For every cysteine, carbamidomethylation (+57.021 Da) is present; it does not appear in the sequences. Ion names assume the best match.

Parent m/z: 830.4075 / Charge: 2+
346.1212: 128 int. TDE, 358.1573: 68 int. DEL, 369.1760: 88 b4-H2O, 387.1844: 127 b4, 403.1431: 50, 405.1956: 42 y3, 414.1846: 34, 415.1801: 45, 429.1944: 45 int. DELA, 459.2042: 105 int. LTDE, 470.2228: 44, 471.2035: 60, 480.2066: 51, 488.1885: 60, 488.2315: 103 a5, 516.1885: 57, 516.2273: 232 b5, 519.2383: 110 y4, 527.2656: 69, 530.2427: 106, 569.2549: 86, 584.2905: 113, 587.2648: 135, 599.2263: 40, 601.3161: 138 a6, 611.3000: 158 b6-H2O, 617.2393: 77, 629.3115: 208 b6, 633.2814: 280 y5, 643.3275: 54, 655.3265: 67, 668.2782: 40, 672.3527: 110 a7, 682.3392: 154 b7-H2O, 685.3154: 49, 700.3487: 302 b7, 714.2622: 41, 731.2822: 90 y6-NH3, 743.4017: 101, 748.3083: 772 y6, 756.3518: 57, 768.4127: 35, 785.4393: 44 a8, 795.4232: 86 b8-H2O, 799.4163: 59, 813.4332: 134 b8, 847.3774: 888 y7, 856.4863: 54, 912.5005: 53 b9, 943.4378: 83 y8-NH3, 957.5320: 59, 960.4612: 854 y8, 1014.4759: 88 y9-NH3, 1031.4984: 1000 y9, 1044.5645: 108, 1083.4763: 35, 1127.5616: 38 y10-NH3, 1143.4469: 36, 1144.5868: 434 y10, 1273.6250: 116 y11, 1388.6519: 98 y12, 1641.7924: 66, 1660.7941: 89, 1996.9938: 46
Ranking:
1. GLTDELALVDNNEEK	0.99
Modified residues: none
Calculated monoisotopic mass: 1658.7999 Da
Matched intensity: 78%
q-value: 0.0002
Neutral mass: 1658.800 Da

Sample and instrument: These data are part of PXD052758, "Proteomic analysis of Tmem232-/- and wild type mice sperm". Taxon: Mus musculus. Conditions of this sample: material: sperm from caudal epididymis; time: 8 weeks old; multiplexed genotypes: Tmem232 knockout and wild type. The protease used was trypsin. The experiment used timsTOF Pro as its mass spectrometer. The software merged each recognised isotope cluster into one peak at charge 1.